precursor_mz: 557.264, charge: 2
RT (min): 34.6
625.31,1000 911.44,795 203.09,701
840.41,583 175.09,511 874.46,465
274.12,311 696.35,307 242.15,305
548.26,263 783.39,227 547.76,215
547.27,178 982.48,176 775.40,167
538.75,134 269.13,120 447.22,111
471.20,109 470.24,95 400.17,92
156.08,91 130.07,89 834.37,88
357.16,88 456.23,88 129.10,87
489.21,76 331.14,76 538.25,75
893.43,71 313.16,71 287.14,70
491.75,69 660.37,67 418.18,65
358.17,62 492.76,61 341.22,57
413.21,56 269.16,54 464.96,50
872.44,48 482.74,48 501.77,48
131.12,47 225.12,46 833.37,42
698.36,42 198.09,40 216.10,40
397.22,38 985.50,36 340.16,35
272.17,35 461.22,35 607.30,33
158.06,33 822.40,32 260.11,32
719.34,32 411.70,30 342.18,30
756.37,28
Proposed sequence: MAAGSAPMQLH 99%
Formula: C46H76N14O14S2
Protein: Apolipoprotein M (APOM, O95445)
Position in protein: 73-83
Protein's organism: Homo sapiens
Measured neutral mass: 1112.513 Da
Order not fixed by the main ion series: P7-M8
Annotation: 156.08 y1 +H; 269.16 y2 +L; 397.22 y3 +Q; 625.31 y5 +PM; 313.16 y5++; 696.35 y6 +A; 783.39 y7 +S; 840.41 y8 +G; 911.44 y9 +A; 456.23 y9++; 982.48 y10 +A; 491.75 y10++; 203.09 b2 +MA; 274.12 b3 +A; 331.14 b4 +G; 418.18 b5 +S; 489.21 b6 +A; 340.16 y6-NH3++; 822.40 y8-H2O; 411.70 y8-H2O++; 893.43 y9-H2O; 447.22 y9-H2O++; 482.74 y10-H2O++; 400.17 b5-H2O; 471.20 b6-H2O; 175.09 a2; 461.22 a6; 548.26 precursor-H2O++; 198.09 internal AGS-H2O; 216.10 internal AGS; 242.15 internal QL; 260.11 internal MQ; 287.14 internal AAGS; 357.16 internal PMQ; 470.24 internal PMQL

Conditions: Sample source (organism): Homo sapiens. The spectra were recorded with HCD fragmentation.